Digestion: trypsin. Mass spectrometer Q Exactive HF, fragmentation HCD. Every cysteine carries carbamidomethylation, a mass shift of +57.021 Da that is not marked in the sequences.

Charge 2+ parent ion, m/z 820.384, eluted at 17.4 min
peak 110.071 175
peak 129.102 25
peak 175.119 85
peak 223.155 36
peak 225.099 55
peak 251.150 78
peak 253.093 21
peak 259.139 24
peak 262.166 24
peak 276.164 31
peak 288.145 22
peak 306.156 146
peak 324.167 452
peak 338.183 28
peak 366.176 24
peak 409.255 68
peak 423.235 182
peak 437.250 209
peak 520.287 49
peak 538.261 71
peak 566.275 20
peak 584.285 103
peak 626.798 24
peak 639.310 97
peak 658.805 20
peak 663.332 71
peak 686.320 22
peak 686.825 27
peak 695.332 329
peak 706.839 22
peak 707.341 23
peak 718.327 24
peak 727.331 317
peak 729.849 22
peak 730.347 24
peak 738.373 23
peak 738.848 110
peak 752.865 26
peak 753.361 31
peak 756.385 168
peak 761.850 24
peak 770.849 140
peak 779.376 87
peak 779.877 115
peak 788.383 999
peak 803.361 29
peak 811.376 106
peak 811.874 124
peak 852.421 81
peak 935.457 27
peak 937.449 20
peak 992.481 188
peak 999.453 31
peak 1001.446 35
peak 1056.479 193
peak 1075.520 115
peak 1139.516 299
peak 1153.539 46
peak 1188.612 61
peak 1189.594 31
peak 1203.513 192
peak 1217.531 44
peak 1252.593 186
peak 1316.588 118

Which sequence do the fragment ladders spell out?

With a charge of 2+, the precursor at m/z 820.384 amounts to 1638.753 Da as a neutral molecule.

y ions, from the C-terminus, starting at water plus a proton (19.018):
y1 175.119: +156.101 = R
y2 276.164: +101.045 = T
y3 423.235: +147.071 = F
y4 538.261: +115.026 = D
y5 639.310: +101.049 = T
y6 738.373: +99.063 = V
y7 852.421: +114.048 = N
y8 999.453: +147.032 = M(+15.99)
y9 1056.479: +57.026 = G
y10 1203.513: +147.034 = M(+15.99)
y11 1316.588: +113.075 = L/I
From the end of the y ladder to the whole peptide (MH+): 323.17 = an unread stretch

b series | from N-terminus | start H+ (1.007):
b ion 324.167: +323.160 = an unread stretch
b ion 437.250: +113.083 = L/I
b ion 584.285: +147.035 = M(+15.99)
b ion 1001.446: +417.161 = an unread stretch
b ion 1217.531: +216.085 = perhaps D + T, or E + S (order unknown)
Whole peptide (MH+, less water) minus the last b ion: 404.22 = an unread stretch

Combined: [323.160]LM[Oxidation]GM[Oxidation]NVTDFTR. These steps give only the mass of each gap. L = Leu or Ile.

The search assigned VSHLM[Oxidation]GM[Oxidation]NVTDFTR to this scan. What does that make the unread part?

VSH weighs 323.159, for the gap of 323.160.
Calculated mass 1638.749 Da; observed 1638.753 Da.

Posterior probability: 99%
Peak annotations: 110.071 imm H, 175.119 y1, 223.155 int. HL-CO, 225.099 int. SH, 251.150 int. HL, 259.139 y2-NH3, 276.164 y2, 306.156 b3-H2O, 324.167 b3, 338.183 int. SHL, 409.255 a4, 423.235 y3, 437.250 b4, 520.287 b5-CH4SO, 538.261 y4, 566.275 b5-H2O, 584.285 b5, 639.310 y5, 658.805 y11^2, 695.332 y12-CH4SO^2, 718.327 y12-H2O^2, 727.331 y12^2, 738.373 y6, 738.848 y13-CH4SO^2, 770.849 y13^2, 788.383 parent-CH4SO^2, 811.376 parent-H2O^2, 811.874 parent-NH3^2, 852.421 y7, 935.457 y8-CH4SO, 937.449 b9-CH4SO, 992.481 y9-CH4SO, 999.453 y8, 1001.446 b9, 1056.479 y9, 1139.516 y10-CH4SO, 1203.513 y10, 1217.531 b11, 1252.593 y11-CH4SO, 1316.588 y11